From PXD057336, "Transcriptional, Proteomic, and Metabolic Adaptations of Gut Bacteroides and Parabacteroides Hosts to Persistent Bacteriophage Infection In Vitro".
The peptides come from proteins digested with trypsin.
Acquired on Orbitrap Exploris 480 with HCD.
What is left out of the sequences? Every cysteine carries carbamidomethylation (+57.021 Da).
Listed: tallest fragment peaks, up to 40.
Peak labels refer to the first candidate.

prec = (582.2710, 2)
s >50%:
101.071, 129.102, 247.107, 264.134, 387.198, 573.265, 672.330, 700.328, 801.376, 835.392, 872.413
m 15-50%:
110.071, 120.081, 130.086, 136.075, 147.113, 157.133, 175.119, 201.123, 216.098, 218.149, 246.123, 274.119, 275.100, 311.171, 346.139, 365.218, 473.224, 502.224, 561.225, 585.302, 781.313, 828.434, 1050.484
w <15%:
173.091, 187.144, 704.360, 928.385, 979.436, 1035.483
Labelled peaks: 147.113 y1 +K; 218.149 y2 +A; 365.218 y3 +F; 585.302 y5 +GY; 700.328 y6 +D; 801.376 y7 +T; 872.413 y8 +A; 1035.483 y9 +Y; 129.102 y1-H2O; 130.086 y1-NH3; 201.123 y2-NH3; 274.119 b2-H2O; 275.100 b2-NH3; 346.139 b3-NH3; 561.225 b5-H2O; 781.313 b7-H2O; 928.385 b8-H2O; 101.071 a1; 264.134 a2; 573.265 prec-H2O++; 173.091 internal AT; 120.081 F immonium; 136.075 Y immonium
What it could be:
1. QYATDGYFAK - 99%
Molecular formula: C54H74N12O17 | Monoisotopic mass: 1162.5295 Da | Error: -1.8 ppm | Cleavages seen: 8 of 9 | Measured neutral mass: 1162.527 Da | Order not shown by the fragments: G6-Y7